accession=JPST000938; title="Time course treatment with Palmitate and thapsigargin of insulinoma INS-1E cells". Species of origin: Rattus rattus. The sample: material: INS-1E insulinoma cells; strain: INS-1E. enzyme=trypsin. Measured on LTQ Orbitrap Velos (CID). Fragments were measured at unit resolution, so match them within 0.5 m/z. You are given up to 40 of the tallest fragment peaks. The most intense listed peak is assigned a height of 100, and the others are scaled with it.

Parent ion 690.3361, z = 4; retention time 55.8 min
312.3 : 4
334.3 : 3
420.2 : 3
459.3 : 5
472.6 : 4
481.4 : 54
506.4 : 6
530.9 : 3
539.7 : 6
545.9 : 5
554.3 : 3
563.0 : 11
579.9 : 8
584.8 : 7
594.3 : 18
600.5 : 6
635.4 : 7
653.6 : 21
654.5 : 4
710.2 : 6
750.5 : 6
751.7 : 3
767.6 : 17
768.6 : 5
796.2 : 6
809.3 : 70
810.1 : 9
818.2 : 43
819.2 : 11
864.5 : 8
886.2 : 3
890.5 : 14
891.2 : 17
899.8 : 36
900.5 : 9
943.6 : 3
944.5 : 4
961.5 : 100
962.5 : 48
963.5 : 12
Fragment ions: {"y5": 635.4, "y6 +D": 750.5, "y7 +N": 864.5, "y8 +P": 961.5, "y8(2+)": 481.4, "y9(2+) +Y": 563.0, "y15(2+)": 886.2, "b1 +[+304.2054]-D": 420.2, "b8(2+)": 579.9, "b10(2+) +FL": 710.2, "b11(2+) +D": 767.6, "b12(2+) +T": 818.2, "b13(2+) +Y": 899.8, "y8-H2O": 943.6, "y8-NH3": 944.5, "b12-H2O(2+)": 809.3, "b13-H2O(2+)": 890.5, "b9(2+) or a3": 653.6, "y8+i": 962.5}
Top candidate: [+304.2054]-DNFHGLAVFLDTYPNDETTER (very strong)
Mods: an iTRAQ 8-plex tag on the N-terminus
Elemental formula: C115[13C]7H180N31[15N]O41
Explained intensity: 76%
Backbone bonds with an ion: 10 of 20
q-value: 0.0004
Protein: Lman2 protein (Lman2, B0BNG3)